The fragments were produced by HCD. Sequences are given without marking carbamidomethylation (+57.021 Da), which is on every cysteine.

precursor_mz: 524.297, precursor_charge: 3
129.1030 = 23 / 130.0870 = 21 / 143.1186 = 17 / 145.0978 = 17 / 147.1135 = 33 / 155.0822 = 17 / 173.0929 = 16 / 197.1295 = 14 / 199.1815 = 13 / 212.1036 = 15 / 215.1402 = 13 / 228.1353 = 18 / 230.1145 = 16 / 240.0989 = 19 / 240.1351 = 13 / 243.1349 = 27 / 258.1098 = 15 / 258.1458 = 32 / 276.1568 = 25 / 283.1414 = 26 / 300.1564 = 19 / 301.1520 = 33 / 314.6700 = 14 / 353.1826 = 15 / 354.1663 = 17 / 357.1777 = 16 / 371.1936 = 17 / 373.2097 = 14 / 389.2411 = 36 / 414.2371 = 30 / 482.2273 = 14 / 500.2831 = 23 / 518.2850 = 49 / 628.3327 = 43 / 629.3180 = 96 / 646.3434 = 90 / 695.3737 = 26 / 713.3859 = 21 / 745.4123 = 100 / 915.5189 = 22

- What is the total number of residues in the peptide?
  The peptide is 14 residues long.

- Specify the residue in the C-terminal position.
  K, lysine.

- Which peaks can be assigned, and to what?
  {"y1": 147.1135, "y2": 276.1568, "y3": 389.2411, "y4": 518.2850, "y5": 646.3434, "y6": 745.4123, "y6^2": 373.2097, "y8": 915.5189, "b2": 173.0929, "b3": 301.1520, "b4": 414.2371, "b7": 713.3859, "y1-H2O": 129.1030, "y1-NH3": 130.0870, "y2-H2O": 258.1458, "y5-H2O": 628.3327, "y5-NH3": 629.3180, "y5-H2O^2": 314.6700, "b2-H2O": 155.0822, "b3-H2O": 283.1414, "b7-H2O": 695.3737, "a2": 145.0978, "internal-TQ-H2O": 212.1036, "internal-LE-CO": 215.1402, "internal-VQ": 228.1353, "internal-TQ": 230.1145, "internal-QE-H2O": 240.0989, "internal-LE": 243.1349, "internal-QE": 258.1098, "internal-LEG": 300.1564, "internal-QEL-H2O": 353.1826, "internal-VQE": 357.1777, "internal-QEL": 371.1936}

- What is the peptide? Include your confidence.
  ATQLLEGLVQELQ(+0.98)K [near certain]

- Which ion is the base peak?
  Peak at m/z 745.4123, assigned y6: the last 6 residues (VQELQK), charge 1+.

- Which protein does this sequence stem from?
  Signal transducer and activator of transcription 5A (STAT5A, P42229), residues 57 to 70; the same sequence is also encoded elsewhere (other genes: 1).

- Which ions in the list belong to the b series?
  b2, b3, b4 and b7.